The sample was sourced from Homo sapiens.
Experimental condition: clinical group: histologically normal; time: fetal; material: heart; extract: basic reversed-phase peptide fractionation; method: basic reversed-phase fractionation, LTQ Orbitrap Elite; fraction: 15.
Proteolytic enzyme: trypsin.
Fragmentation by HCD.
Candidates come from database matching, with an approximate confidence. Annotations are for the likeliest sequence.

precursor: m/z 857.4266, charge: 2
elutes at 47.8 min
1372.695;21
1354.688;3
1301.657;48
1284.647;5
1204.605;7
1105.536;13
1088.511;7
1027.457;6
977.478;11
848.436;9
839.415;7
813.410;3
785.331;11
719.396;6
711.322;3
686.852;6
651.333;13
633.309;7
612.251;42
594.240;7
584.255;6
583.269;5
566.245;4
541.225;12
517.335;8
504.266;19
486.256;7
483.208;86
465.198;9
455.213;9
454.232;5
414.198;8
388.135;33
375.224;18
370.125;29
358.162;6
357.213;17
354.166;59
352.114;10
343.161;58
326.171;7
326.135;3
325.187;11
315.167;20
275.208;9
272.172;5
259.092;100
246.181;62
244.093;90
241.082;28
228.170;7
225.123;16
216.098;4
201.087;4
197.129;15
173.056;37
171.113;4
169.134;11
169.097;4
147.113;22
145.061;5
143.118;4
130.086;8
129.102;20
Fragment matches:
ion	m/z
y11	1301.66
y1	147.11
y12	1372.70
y1-H2O	129.10
y11^2	651.33
y9	1105.54
y8	977.48
y2	275.21
y7	848.44
y4	517.34
y1-NH3	130.09
y9-NH3	1088.51
y10	1204.61
y12^2	686.85
y6	719.40
y12-H2O	1354.69
Sequence: (+42.01)-EAVAPVQEESDLEKK
Confidence in the match: 90%
Modifications: acetylation on the N-terminus
Calculated monoisotopic mass: 1712.8469 Da
Source protein: Cytoplasmic dynein 1 intermediate chain 2 (DYNC1I2, Q13409)
Observed mass: 1712.839 Da
Stretches of unproven order: E1-V3, S10-D11, L12-E13